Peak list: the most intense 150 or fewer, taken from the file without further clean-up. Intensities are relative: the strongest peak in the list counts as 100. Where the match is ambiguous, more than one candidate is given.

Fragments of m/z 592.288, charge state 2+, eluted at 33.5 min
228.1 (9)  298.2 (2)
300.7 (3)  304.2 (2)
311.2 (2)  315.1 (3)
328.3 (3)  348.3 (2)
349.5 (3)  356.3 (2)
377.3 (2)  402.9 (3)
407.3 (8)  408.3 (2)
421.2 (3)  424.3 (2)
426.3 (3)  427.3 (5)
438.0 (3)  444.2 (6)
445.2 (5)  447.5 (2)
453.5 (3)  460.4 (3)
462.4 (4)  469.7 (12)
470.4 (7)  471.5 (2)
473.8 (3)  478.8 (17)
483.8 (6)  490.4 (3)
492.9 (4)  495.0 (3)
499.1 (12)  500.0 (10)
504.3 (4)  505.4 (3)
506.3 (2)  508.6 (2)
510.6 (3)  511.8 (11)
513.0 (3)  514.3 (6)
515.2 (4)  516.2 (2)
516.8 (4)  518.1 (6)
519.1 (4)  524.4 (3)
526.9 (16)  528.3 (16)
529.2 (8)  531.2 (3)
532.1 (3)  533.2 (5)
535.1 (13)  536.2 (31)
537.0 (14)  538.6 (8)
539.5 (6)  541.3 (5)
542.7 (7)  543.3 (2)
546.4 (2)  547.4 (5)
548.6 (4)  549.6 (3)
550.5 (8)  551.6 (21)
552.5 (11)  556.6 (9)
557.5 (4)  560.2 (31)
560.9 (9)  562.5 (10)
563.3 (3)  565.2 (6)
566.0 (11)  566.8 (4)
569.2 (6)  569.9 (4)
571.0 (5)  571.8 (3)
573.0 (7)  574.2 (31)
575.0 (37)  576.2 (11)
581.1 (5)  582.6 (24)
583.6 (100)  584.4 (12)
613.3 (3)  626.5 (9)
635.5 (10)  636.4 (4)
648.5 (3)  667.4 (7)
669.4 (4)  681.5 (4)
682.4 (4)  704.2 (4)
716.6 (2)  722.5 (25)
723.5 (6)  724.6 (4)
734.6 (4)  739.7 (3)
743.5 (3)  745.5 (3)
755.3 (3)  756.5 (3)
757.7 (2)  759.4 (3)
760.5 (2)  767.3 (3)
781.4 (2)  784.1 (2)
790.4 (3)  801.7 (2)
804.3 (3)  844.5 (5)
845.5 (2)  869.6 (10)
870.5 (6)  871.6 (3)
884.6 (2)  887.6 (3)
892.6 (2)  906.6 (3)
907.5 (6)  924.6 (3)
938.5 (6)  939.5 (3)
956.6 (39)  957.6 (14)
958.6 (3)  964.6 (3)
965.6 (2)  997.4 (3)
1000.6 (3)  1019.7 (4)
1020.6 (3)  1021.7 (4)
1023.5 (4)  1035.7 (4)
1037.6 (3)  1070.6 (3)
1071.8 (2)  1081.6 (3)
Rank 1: LNSM[Oxidation]SVEM[Oxidation]LK
Certainty: near certain
Could also be: none found
Modifications: oxidation on M4 and oxidation on M8
Formula: C48H86N12O18S2
Calculated monoisotopic mass: 1182.5624 Da
Bonds covered: 7 of 9
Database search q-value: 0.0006
Measured neutral mass: 1182.561 Da
Order not shown by the fragments: V6-E7, M8-L9
Fragment annotation: b(2) = 228.1, b(3)-NH3 = 298.2, y(3) = 407.3, y(3) M+1 = 408.3, b(4) = 462.4, y(8) 2+ = 478.8, y(9)-H2O 2+ = 526.9, y(4) or y(9) 2+ = 536.2, prec-H2O 2+ = 583.6, y(5) = 635.5, y(5) M+1 = 636.4, y(6) = 722.5, y(6) M+1 = 723.5, b(7)-H2O = 759.4, y(7) = 869.6, y(7) M+1 = 870.5, b(8)-NH3 = 907.5, y(8)-H2O = 938.5, y(8) = 956.6, y(8) M+1 = 957.6, b(9) = 1037.6, y(9) = 1070.6

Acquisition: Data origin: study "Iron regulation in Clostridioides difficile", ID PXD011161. Organism(s): Clostridioides difficile 050-P50-2011. Sample conditions: material: cells (cytoplasmic proteome); genotype: wild type; treatment: high iron; dose: 15 µM iron; time: exponential growth phase; medium: Clostridium difficile minimal medium (CDMM). Enzyme used for proteolysis: trypsin. MS/MS on LTQ Orbitrap Elite, fragmentation by CID. MS2 resolution: low (0.5 m/z tolerance).